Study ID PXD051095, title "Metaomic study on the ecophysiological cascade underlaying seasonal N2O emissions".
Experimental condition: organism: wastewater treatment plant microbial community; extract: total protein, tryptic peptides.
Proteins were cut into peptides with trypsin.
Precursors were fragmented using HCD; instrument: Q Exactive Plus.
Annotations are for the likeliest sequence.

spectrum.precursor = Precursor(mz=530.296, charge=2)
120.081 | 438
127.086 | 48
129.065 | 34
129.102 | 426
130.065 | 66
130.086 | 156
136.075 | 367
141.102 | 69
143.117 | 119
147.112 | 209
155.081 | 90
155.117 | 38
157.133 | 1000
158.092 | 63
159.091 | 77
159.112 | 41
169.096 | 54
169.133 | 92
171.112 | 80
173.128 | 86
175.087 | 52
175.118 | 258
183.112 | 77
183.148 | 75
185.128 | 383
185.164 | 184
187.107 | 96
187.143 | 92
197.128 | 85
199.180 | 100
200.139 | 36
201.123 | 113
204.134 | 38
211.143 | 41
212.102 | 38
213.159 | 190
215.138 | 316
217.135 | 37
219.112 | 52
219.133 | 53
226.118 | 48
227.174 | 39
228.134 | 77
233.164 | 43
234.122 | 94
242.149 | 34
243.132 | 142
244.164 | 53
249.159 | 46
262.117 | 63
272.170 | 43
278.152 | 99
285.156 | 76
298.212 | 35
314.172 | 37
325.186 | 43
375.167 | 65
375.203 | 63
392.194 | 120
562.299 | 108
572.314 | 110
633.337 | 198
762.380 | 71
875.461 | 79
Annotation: 147.112 = y(1)+; 278.152 = y(2)+; 392.194 = y(3)+; 562.299 = y(5)+; 633.337 = y(6)+; 762.380 = y(7)+; 875.461 = y(8)+; 185.128 = b(2)+; 298.212 = b(3)+; 129.102 = y(1)-H2O+; 130.086 = y(1)-NH3+; 375.167 = y(3)-NH3+; 157.133 = a(2)+; 242.149 = internal AGL; 285.156 = internal GLN; 314.172 = internal LEA
Call: AILEAGLNMK [weak] or AIIEAGLNMK [weak]
Observed mass: 1058.577 Da